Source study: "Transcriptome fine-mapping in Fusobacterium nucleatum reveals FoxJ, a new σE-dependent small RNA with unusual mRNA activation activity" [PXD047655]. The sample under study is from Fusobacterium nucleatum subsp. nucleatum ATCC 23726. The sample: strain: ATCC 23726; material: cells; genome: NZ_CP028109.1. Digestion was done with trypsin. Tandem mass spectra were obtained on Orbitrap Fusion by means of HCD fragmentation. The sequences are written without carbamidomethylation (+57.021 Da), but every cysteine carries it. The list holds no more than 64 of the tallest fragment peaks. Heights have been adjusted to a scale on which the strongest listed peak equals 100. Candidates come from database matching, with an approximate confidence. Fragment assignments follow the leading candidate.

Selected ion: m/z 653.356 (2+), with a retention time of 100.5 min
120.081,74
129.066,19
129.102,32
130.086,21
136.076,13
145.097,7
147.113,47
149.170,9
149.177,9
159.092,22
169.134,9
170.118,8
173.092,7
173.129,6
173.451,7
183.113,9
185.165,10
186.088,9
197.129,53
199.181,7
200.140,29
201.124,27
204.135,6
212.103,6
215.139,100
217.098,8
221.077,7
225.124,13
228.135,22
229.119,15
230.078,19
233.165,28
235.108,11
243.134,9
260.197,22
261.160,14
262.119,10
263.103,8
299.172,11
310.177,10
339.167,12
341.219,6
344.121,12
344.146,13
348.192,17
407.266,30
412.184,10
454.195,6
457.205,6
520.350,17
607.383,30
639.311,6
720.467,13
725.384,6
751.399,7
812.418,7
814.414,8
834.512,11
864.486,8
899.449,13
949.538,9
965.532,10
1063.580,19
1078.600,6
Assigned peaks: {"147.113": "y1 +K", "260.197": "y2 +I", "407.266": "y3 +F", "520.350": "y4 +L", "607.383": "y5 +S", "720.467": "y6 +L", "834.512": "y7 +N", "949.538": "y8 +D", "1063.580": "y9 +N", "243.134": "b2 +EI", "899.449": "b8", "129.102": "y1-H2O", "130.086": "y1-NH3", "225.124": "b2-H2O", "339.167": "b3-H2O", "454.195": "b4-H2O", "215.139": "a2", "173.129": "internal LS-CO", "183.113": "internal LS-H2O", "200.140": "internal IN-CO", "201.124": "internal LS", "228.135": "internal IN", "230.078": "internal ND", "233.165": "internal LF-CO", "261.160": "internal LF", "344.121": "internal NDN", "348.192": "internal SLF", "457.205": "internal INDN", "120.081": "Imm-F"}
ID: EINDNLSLFIK
Confidence in the match: 0.99
Matched intensity: 65% | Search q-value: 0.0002 | Protein: Bifunctional 3-dehydroquinate synthase/phosphatase (aroB, Q8RF47) | Location: 598-608 | Precursor neutral mass: 1304.697 Da